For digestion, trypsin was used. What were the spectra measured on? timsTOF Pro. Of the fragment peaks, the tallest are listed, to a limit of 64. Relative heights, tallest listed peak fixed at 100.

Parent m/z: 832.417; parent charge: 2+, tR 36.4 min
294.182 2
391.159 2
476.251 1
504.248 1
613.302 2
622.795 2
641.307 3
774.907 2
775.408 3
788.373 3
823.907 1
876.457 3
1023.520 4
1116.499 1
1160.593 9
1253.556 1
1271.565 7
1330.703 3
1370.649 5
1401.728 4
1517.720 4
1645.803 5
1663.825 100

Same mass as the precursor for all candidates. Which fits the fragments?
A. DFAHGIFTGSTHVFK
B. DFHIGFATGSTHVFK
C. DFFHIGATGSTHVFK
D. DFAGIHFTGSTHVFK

D - DFAGIHFTGSTHVFK. Matched b and y ions: 12 for A, 9 for B, 9 for C and 15 for D.

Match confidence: 99%
Interpreted peaks:
- y2, 294.182
- b4, 391.159
- a5, 476.251
- b5, 504.248
- b6, 641.307
- y14²⁺, 774.907
- y7, 775.408
- b7, 788.373
- precursor-NH3²⁺, 823.907
- y8, 876.457
- y9, 1023.520
- b11-H2O, 1116.499
- y10, 1160.593
- b12-H2O, 1253.556
- b12, 1271.565
- y12, 1330.703
- b13, 1370.649
- y13, 1401.728
- b14, 1517.720
- precursor, 1663.825